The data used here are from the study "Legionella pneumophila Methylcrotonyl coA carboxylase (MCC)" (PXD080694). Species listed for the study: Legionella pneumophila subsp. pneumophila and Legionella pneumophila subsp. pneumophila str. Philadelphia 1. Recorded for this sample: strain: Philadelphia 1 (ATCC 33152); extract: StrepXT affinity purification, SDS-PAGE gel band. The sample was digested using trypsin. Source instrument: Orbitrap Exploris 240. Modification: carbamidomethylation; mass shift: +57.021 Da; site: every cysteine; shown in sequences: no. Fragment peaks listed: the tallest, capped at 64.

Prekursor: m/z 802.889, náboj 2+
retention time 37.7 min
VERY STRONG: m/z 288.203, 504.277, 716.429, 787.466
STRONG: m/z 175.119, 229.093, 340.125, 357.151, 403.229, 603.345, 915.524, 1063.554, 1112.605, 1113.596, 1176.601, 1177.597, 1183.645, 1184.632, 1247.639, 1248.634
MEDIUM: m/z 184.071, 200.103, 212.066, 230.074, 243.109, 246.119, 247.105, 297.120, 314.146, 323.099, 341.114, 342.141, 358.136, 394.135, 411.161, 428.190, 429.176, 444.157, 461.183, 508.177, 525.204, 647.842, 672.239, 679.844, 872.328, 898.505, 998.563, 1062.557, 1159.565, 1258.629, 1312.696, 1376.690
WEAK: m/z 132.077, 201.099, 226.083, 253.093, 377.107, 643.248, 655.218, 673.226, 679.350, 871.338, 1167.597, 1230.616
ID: NNQ(deam)ANM(ox)QALVTDLR
Match probability: 50%
Alternative assignments: NNQAN(deam)M(ox)QALVTDLR (45%)
Species: Legionella pneumophila
Assigned peaks for the first candidate:
- y1, 175.119
- y2, 288.203
- y3, 403.229
- y4, 504.277
- y5, 603.345
- y6, 716.429
- y7, 787.466
- y8, 915.524
- y9, 1062.557
- y10, 1176.601
- y11, 1247.639
- y12, 1376.690
- b2, 229.093
- b3, 358.136
- b4, 429.176
- y8-NH3, 898.505
- y9-CH4SO, 998.563
- y10-CH4SO, 1112.605
- y10-NH3, 1159.565
- y11-CH4SO, 1183.645
- y11-NH3, 1230.616
- y12-H2O 2+, 679.844
- b2-NH3, 212.066
- b3-H2O, 340.125
- b4-H2O, 411.161
- b5-H2O, 525.204
- b6-H2O, 672.239
- b6-NH3, 673.226
- b8-H2O, 871.338
- a2, 201.099
- int. QA, 200.103
- int. ANM(ox)Q, 461.183
- y9 isotope, 1063.554
- y10 isotope, 1177.597